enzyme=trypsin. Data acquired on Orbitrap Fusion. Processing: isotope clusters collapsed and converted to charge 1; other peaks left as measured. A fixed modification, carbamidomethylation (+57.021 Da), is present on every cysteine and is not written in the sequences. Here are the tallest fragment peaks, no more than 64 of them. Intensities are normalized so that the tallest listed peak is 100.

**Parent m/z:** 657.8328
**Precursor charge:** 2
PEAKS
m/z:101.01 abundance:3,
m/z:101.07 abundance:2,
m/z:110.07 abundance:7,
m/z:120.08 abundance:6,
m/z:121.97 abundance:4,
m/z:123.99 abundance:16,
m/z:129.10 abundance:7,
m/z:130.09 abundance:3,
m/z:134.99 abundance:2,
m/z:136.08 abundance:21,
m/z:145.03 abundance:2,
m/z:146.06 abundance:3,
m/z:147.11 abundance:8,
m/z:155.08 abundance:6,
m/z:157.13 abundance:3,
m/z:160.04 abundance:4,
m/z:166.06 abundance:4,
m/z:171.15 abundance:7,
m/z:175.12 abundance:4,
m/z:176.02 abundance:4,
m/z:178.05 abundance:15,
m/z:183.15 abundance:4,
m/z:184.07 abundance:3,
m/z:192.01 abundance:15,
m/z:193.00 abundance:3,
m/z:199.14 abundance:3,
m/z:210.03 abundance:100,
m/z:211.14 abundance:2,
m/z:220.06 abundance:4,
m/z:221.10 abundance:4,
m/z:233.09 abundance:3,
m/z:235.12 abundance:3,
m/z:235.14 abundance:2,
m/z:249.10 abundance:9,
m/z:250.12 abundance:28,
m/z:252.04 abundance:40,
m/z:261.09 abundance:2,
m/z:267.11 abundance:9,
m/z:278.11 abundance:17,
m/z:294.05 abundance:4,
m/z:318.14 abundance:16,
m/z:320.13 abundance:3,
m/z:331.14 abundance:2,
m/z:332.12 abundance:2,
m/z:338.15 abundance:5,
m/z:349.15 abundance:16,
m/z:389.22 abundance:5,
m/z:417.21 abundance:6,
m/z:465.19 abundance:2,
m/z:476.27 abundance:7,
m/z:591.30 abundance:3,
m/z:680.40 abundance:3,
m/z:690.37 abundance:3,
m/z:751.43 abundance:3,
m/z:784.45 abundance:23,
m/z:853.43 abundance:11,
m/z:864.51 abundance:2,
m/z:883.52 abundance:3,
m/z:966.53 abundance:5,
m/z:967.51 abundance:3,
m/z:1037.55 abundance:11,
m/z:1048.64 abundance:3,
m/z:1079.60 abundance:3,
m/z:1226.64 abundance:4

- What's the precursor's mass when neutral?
  Using (m/z − 1.00728) × 2, the mass is 1313.651 Da.

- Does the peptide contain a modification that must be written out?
  Nope.

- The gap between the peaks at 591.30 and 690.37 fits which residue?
  The difference is 99.07, which corresponds to valine (V), residue mass 99.07.

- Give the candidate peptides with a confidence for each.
  NYALYVDSLEK, very strong

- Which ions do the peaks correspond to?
  129.10 = y1-H2O+, 130.09 = y1-NH3+, 136.08 = imm Y, 147.11 = y1+, 250.12 = a2+, 261.09 = b2-NH3+, 278.11 = b2+, 331.14 = b3-H2O+, 332.12 = b3-NH3+, 349.15 = b3+, 465.19 = internal YVDS, 476.27 = y4+, 591.30 = y5+, 690.37 = y6+, 853.43 = y7+, 1037.55 = y9+

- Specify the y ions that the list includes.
  y1, y4, y5, y6, y7 and y9.

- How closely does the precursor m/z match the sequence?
  The calculated m/z equals 657.8324; accordingly, the error equals +0.5 ppm.

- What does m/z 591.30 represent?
  m/z 591.30 is identified as y5+, representing the last 5 residues (DSLEK), charge 1+.

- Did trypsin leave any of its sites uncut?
  It has none.